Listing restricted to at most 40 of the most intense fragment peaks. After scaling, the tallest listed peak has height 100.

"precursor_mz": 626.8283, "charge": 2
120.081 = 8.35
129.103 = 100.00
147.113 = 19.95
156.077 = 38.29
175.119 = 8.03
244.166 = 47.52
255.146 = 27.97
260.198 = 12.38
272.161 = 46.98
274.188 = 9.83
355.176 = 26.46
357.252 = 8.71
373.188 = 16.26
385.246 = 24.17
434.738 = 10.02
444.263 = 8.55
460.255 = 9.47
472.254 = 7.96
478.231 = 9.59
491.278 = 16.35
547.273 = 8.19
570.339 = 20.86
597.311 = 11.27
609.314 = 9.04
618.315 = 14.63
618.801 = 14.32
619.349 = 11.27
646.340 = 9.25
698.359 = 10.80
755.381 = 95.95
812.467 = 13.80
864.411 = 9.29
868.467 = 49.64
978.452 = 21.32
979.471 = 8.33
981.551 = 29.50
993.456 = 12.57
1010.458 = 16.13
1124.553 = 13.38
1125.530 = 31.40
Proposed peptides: {"KSDYIVGDDLK": "90%"}
Chemical formula: C55H89N13O20
Monoisotopic mass: 1251.6347 Da
Error: +5.9 ppm
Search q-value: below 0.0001
From protein: DNA repair protein (MMP1001, Q6LYJ0)
Observed mass: 1251.642 Da
Labelled peaks: 129.103: y1-H2O, 147.113: y1, 618.315: precursor-NH3++, 1124.553: y10, 993.456: b9, 260.198: y2, 646.340: y6, 547.273: y5
Another precursor seems to contribute: TGILIGTHGEVR, charge 2, m/z 626.86; its peaks: 175.119: y1, 272.161: b3, 274.188: y2, 385.246: b4, 460.255: y4, 597.311: y5, 698.359: y6, 755.381: y7, 868.467: y8, 981.551: y9

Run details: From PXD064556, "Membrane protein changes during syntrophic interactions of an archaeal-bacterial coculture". The study covers Nitratidesulfovibrio vulgaris str. Hildenborough and Methanococcus maripaludis S2. The sample: treatment: monoculture; material: whole cells; medium: CCMA medium, anaerobic, 37 °C; time: stationary phase. The protein sample was treated with trypsin for digestion. Acquisition details: instrument Orbitrap Exploris 480, fragmentation HCD.